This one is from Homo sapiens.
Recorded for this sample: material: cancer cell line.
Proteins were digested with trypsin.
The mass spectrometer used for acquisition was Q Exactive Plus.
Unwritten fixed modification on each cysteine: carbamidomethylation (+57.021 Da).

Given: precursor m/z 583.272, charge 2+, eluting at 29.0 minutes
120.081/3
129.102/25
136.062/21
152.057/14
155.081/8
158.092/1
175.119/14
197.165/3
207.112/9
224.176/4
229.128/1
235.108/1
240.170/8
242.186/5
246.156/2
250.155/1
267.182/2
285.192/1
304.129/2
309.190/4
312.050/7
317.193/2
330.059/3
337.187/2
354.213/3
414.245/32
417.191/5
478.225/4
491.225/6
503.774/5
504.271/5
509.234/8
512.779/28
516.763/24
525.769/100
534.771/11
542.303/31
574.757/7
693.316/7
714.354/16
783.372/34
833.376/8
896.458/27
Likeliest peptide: KPQAGT[+79.9663]GEAAR, 0.90
Mods: phosphorylation on T6; Calculated mass: 1164.5289 Da; Matched intensity: 10%; Backbone bonds with an ion: 4 of 10; Species: Homo sapiens
Peak assignments: 175.119 is y(1), 246.156 is y(2), 317.193 is y(3), 354.213 is b(3), 158.092 is y(1)-NH3, 229.128 is y(2)-NH3, 714.354 is y(8)-H3PO4, 337.187 is b(3)-NH3, 574.757 is prec-NH3 2+